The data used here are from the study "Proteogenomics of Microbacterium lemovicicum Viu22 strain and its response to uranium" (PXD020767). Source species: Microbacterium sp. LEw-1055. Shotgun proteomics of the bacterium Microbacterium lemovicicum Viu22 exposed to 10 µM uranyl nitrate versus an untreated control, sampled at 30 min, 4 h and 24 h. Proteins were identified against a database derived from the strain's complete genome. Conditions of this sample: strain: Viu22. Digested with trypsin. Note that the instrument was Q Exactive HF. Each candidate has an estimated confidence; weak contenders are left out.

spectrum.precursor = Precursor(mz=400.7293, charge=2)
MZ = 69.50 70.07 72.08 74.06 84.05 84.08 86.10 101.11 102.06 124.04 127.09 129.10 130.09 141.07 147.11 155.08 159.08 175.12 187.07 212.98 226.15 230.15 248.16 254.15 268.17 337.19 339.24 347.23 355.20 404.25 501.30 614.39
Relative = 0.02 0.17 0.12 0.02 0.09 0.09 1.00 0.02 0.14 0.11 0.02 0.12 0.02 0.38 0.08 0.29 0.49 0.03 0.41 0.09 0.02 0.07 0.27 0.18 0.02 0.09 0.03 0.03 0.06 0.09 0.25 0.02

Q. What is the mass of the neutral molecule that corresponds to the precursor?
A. First m/z − 1.00728, then × 2: 799.444 Da.

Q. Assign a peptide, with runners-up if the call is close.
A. GELPGVTK - 99%

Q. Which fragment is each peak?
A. imm. P = 70.07; imm. V = 72.08; imm. T = 74.06; imm. E-H2O = 84.05; imm. K-NH3 = 84.08; imm. L/I = 86.10; imm. K = 101.11; imm. E = 102.06; int(PG-CO) = 127.09; y1-H2O = 129.10; y1-NH3 = 130.09; y1 = 147.11; int(PG) = 155.08; a2 = 159.08; b2 = 187.07; y2-H2O = 230.15; y2 = 248.16; int(PGV) = 254.15; int(LPG) = 268.17; y3 = 347.23; int(PGVT) = 355.20; y4 = 404.25; y5 = 501.30; y6 = 614.39

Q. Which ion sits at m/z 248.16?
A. m/z 248.16, ion y2, the last 2 residues (TK), charge 1+.

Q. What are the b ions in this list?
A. b2.